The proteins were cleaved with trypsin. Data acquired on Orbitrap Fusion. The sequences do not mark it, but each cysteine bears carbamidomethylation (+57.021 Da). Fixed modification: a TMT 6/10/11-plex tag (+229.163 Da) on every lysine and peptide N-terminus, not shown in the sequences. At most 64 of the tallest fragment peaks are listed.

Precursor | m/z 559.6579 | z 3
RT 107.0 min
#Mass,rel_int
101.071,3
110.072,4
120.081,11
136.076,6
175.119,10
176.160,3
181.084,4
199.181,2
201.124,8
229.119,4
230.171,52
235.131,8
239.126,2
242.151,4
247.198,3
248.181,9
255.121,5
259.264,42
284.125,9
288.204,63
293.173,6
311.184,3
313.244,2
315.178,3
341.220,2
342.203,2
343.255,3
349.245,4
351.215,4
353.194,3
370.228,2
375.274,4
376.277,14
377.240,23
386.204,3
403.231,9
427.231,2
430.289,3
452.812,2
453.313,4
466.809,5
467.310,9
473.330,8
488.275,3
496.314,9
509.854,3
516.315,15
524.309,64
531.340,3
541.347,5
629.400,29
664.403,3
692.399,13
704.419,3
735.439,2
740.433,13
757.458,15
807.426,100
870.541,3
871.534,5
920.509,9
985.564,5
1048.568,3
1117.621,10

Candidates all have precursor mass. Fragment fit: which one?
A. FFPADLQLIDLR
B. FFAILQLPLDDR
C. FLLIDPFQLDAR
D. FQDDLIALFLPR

Selected: A, FFPADLQLIDLR. Count of matched b and y ions: 14 for A, 3 for B, 2 for C and 2 for D.

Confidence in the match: almost certain, 99%
Peak annotations: {"y1": 175.12, "y2": 288.20, "y3": 403.23, "y4": 516.32, "y5": 629.40, "y6": 757.46, "y7": 870.54, "y8": 985.56, "b1": 377.24, "b2": 524.31, "b4": 692.40, "b5": 807.43, "b6": 920.51, "b7": 1048.57, "y3-NH3": 386.20, "y6-NH3": 740.43, "y6-H2O 2+": 370.23, "a1": 349.25, "a2": 496.31, "a4": 664.40, "int(DL-CO)": 201.12, "int(DL)": 229.12, "int(LQ)": 242.15, "int(PAD)": 284.13, "int(LID)": 342.20, "Q immonium": 101.07, "F immonium": 120.08, "cleaved tag": 230.17}